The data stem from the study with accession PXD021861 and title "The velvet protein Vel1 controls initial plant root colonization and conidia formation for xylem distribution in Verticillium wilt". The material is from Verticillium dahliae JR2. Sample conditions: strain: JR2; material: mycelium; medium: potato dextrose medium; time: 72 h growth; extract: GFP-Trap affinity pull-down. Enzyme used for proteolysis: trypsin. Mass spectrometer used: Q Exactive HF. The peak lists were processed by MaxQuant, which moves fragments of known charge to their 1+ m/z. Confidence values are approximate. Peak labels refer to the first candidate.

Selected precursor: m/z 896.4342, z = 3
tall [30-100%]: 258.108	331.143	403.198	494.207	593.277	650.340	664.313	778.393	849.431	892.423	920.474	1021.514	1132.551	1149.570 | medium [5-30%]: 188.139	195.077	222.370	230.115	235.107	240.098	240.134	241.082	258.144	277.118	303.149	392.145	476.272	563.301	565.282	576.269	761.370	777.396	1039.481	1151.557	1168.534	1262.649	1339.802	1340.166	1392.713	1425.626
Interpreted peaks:
y4 476.272
y5 563.301
y6 650.340
y7 778.393
y8 849.431
y9 920.474
y10 1021.514
y11 1149.570
y12 1262.649
b2 331.143
b3 494.207
b4 593.277
b5 664.313
b6 777.396
b7 892.423
b8 1039.481
b9 1168.534
b11 1425.626
y2-H2O 258.144
y7-NH3 761.370
y11-NH3 1132.551
a2 303.149
a4 565.282
QT internal 230.115
EQ-H2O internal 240.098
EQ internal 258.108
FE internal 277.118
DFE internal 392.145
Matches:
1. [Carbamidomethyl]-LC[Carbamidomethyl]YVALDFEQEIQTAAQSSSLEK 90%
Chemical formula: C116H183N29O42S
Calculated mass: 2686.2796 Da
Error: +0.4 ppm
Share of listed intensity explained: 88%
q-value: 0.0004
Measured neutral mass: 2686.281 Da
Order not fixed by the main ion series: L1-C2, Q10-E11, S20-K23